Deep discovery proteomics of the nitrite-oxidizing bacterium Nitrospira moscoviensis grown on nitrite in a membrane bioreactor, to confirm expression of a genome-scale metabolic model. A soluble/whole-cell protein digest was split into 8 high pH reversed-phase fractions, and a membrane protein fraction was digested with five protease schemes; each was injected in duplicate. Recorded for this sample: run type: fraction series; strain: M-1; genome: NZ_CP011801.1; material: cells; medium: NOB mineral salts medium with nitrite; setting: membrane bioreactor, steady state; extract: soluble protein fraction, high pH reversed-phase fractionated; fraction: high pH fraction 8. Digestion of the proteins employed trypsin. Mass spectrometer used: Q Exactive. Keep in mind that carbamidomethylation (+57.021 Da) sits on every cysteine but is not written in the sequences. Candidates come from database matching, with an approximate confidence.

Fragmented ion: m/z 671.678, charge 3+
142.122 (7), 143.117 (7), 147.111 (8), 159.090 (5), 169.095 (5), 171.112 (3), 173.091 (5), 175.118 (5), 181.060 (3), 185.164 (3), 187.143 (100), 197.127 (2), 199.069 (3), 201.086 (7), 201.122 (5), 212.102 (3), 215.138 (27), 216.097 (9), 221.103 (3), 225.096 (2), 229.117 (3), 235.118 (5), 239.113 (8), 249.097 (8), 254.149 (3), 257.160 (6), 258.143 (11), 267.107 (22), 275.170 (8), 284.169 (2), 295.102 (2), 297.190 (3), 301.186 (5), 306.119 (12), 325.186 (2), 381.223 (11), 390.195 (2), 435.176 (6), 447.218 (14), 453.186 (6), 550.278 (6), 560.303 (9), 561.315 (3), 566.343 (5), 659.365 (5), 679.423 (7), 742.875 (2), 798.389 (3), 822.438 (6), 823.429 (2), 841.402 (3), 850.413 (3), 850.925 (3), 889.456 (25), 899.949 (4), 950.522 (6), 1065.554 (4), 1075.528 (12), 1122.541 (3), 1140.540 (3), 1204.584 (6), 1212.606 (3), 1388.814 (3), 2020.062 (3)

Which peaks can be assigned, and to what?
[(147.111, "y1 +K"), (275.170, "y2 +Q"), (390.195, "y3 +D"), (447.218, "y4 +G"), (560.303, "y5 +L"), (659.365, "y6 +V"), (822.438, "y7 +Y"), (950.522, "y8 +K"), (1065.554, "y9 +D"), (1212.606, "y10 +F"), (742.875, "y13^2 +NSA"), (850.413, "y15^2 +SQ"), (899.949, "y16^2 +V"), (215.138, "b2 +TI"), (257.160, "y2-H2O"), (258.143, "y2-NH3"), (798.389, "y14-NH3^2"), (841.402, "y15-H2O^2"), (197.127, "b2-H2O"), (187.143, "a2"), (143.117, "int. LG-CO"), (171.112, "int. LG"), (216.097, "int. SQ")]

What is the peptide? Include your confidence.
TIVSQNSAFDKYVLGDQK [very high]

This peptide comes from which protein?
Methylamine utilization protein MauG (ccA1, A0A0K2G8U7), residues 173 to 190.

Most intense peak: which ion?
The ion a2 gives the peak at m/z 187.143; it corresponds to the first 2 residues (TI), charge 1+, minus CO.

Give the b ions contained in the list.
b2.